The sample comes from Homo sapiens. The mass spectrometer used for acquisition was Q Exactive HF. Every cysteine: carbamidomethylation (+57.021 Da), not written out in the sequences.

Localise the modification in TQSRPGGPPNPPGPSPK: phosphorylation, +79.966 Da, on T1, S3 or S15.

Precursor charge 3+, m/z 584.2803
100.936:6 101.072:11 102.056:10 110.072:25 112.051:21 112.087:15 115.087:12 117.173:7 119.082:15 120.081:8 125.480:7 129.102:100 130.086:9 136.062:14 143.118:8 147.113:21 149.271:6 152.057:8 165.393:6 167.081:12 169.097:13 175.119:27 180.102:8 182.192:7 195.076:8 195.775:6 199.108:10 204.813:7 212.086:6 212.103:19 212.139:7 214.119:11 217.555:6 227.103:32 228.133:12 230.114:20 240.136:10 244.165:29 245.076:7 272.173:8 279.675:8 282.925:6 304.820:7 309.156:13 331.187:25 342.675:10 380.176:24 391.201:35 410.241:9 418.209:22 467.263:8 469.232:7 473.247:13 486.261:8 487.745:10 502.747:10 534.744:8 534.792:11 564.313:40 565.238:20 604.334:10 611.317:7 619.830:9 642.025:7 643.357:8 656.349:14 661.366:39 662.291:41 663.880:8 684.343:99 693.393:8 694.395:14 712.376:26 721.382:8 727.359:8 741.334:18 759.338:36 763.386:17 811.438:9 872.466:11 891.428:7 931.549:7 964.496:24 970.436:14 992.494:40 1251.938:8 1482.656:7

The signal assigned to b7 at 684.343, y7 at 759.338 and b10 at 992.494 is compatible with S15 and not with S3. S15 fits b7 at 684.343, y7 at 759.338 and b10 at 992.494; the alternative, T1, fails to. Answer: S15 (TQSRPGGPPNPPGPS[+79.9663]PK).

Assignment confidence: confident
Explained peaks:
* 147.113 = y1
* 244.165 = y2
* 565.238 = y5
* 662.291 = y6
* 759.338 = y7
* 380.176 = y7^2
* 970.436 = y9
* 230.114 = b2
* 473.247 = b4
* 684.343 = b7
* 342.675 = b7^2
* 391.201 = b8^2
* 992.494 = b10
* 129.102 = y1-18
* 130.086 = y1-17
* 410.241 = y4-98
* 467.263 = y5-98
* 564.313 = y6-98
* 661.366 = y7-98
* 741.334 = y7-18
* 331.187 = y7-98^2
* 872.466 = y9-98
* 712.376 = y15-98^2
* 212.103 = b2-18
* 763.386 = b8-18
* 487.745 = b10-18^2
* 656.349 = a7
* 964.496 = a10
* 309.156 = int(PPN)
* 101.072 = imm. Q
* 112.087 = imm. R-17